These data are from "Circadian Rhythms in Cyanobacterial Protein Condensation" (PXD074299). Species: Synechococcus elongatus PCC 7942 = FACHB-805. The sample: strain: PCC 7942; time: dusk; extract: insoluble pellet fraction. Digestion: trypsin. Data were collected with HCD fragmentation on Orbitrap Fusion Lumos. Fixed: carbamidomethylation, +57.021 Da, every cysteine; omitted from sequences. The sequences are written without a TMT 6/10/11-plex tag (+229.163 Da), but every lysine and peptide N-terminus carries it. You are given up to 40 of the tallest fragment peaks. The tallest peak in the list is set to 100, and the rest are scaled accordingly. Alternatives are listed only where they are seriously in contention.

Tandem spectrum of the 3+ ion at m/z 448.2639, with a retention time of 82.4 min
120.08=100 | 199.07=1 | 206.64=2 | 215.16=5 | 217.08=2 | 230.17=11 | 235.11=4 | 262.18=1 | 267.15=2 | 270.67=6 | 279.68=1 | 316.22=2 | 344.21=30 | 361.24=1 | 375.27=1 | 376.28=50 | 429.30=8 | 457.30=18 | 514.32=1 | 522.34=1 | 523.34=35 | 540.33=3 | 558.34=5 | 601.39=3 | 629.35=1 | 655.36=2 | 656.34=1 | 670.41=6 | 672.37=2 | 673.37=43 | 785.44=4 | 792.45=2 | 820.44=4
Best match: NITDFFK, 0.99
Elemental formula: C58[13C]8H101N11[15N]2O16; Calculated mass: 1341.7698 Da; Explained intensity: 92%; Protein: Allophycocyanin alpha-B chain (syc1273_d, P11390); Observed mass: 1341.770 Da
Marked peaks:
120.08 → imm F
199.07 → int TD-H2O
217.08 → int TD
230.17 → cleaved tag
262.18 → y2++
316.22 → a1
344.21 → b1
376.28 → y1
429.30 → a2
457.30 → b2
523.34 → y2
540.33 → b3-H2O
558.34 → b3
655.36 → b4-H2O
656.34 → b4-NH3
670.41 → y3
673.37 → b4
785.44 → y4
792.45 → a5
820.44 → b5